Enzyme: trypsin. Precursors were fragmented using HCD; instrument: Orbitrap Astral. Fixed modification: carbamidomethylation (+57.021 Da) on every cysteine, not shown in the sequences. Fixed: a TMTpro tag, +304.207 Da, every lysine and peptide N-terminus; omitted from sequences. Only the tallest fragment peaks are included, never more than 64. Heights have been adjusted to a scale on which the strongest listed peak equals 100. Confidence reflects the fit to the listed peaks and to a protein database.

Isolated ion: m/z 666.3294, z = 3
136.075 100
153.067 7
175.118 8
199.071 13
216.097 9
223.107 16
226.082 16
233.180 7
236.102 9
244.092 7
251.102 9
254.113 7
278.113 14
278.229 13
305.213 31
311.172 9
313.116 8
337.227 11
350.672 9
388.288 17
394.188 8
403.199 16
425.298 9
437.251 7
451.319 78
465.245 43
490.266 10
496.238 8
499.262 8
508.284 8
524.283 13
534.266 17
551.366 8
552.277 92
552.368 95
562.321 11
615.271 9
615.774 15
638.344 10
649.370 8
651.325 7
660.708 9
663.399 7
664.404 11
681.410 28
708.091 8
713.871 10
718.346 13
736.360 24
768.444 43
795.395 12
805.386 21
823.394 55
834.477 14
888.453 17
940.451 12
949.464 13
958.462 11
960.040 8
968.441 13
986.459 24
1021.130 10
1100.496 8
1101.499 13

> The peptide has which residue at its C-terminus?
Lysine, symbol K.

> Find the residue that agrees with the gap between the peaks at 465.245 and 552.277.
The difference is 87.032, which corresponds to serine (S), residue mass 87.032.

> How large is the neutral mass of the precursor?
1995.966 Da = 3 × (m/z − 1.00728).

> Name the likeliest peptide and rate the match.
CSPSSYNESETK
How sure: high

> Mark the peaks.
* 451.32 = y1
* 552.37 = y2
* 681.41 = y3
* 768.44 = y4
* 465.25 = b1
* 552.28 = b2
* 736.36 = b4
* 823.39 = b5
* 986.46 = b6
* 1100.50 = b7
* 663.40 = y3-H2O
* 534.27 = b2-H2O
* 718.35 = b4-H2O
* 805.39 = b5-H2O
* 968.44 = b6-H2O
* 437.25 = a1
* 524.28 = a2
* 795.40 = a5
* 958.46 = a6
* 216.10 = int(NE-CO)
* 223.11 = int(SY-CO)
* 226.08 = int(NE-H2O)
* 244.09 = int(NE)
* 251.10 = int(SY)
* 278.11 = int(YN)
* 136.08 = imm. Y
* 305.21 = tag ion

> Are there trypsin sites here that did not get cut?
No missed cleavages.

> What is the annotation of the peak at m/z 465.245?
You are looking at b1 at m/z 465.245, which corresponds to the first residue (C), charge 1+.